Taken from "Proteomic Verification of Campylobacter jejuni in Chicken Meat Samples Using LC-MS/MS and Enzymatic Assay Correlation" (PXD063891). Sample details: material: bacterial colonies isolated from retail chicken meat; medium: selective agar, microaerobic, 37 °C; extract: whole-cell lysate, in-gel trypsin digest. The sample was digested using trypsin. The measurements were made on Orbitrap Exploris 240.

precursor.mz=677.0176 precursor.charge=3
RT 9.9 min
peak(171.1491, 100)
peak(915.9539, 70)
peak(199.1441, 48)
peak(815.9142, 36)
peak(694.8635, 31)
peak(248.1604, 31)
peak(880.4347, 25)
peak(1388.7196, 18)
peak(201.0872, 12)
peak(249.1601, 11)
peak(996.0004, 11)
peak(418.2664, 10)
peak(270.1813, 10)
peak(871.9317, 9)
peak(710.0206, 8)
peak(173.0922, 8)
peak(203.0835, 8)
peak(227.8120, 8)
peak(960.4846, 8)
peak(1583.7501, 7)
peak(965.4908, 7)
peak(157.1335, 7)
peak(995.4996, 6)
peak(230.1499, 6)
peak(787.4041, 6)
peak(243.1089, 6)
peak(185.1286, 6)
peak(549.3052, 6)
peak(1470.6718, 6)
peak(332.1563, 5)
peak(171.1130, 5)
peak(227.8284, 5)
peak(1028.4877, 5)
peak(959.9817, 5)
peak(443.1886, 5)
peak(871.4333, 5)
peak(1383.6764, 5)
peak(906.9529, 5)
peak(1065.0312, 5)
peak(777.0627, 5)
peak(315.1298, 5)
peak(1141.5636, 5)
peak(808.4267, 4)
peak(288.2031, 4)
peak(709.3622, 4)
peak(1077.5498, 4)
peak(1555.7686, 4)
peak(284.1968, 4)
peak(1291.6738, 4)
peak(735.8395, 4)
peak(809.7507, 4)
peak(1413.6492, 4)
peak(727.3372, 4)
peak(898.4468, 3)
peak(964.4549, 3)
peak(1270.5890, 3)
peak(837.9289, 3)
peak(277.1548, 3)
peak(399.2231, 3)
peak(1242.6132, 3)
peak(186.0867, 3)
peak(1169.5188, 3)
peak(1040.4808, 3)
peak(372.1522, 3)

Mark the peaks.
248.1604,y2 +TK
418.2664,y4 +GI
549.3052,y5 +M
1291.6738,y12
1388.7196,y13 +P
694.8635,y13²⁺
787.4041,y15²⁺ +GQ
815.9142,y16²⁺ +G
880.4347,y17²⁺ +E
915.9539,y18²⁺ +A
965.4908,y19²⁺ +V
199.1441,b2 +VV
270.1813,b3 +A
399.2231,b4 +E
230.1499,y2-H2O
871.4333,y17-H2O²⁺
906.9529,y18-H2O²⁺
171.1491,a2
171.1130,int(VA)
173.0922,int(AE-CO)
186.0867,int(GQ)
201.0872,int(AE)
243.1089,int(GGQ)
315.1298,int(AEGG)
372.1522,int(EGGQ)
871.9317,y17-H2O²⁺ isotope

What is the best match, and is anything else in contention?
VVAEGGQPASARDELMGITK, 99%